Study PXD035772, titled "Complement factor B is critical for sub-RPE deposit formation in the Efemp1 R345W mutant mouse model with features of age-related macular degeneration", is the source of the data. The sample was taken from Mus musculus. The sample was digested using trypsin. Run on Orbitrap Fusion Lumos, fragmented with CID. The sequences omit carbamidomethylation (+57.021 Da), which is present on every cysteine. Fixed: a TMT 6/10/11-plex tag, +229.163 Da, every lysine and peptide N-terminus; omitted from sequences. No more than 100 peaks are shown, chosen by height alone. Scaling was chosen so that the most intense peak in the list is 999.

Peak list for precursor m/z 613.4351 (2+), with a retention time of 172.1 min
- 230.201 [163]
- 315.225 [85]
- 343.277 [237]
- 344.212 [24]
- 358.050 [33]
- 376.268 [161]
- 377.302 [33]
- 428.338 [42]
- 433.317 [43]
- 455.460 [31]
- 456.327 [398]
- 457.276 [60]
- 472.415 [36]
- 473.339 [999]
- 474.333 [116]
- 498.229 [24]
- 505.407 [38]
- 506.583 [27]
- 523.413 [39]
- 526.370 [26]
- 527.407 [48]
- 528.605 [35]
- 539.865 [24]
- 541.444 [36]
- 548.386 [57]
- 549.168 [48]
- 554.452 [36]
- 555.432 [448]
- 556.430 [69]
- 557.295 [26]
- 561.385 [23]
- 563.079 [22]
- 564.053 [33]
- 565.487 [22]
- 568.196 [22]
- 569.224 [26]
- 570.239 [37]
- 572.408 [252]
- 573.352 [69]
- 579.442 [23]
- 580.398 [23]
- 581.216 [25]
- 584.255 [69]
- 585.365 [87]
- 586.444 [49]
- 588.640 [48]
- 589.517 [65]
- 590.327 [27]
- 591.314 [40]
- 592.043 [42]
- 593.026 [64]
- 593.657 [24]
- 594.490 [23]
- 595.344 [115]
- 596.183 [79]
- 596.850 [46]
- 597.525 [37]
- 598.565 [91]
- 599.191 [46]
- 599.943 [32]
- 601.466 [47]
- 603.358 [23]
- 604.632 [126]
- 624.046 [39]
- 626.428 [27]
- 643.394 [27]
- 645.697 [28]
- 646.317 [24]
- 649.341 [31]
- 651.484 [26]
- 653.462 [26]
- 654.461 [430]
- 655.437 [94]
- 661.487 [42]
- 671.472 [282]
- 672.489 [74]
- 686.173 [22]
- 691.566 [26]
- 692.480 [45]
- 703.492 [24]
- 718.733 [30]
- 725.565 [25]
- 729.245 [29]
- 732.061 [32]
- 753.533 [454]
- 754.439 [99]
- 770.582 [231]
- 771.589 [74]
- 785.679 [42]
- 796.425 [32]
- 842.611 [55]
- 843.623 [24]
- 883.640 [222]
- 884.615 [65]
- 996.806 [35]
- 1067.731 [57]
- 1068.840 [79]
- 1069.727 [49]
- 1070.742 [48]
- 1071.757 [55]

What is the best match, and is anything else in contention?
LLVVVPK
Chance of being right: 99%

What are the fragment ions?
473.339: y2+ | 753.533: b5+ | 654.461: b4+ | 456.327: b2+ | 671.472: y4+ | 572.408: y3+ | 883.640: y6+ | 376.268: y1+ | 527.407: a3+ | 428.338: a2+ | 653.462: y4-H2O+

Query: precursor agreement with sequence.
Error -1.5 ppm vs. calculated m/z 613.4360.

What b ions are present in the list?
b2, b4 and b5.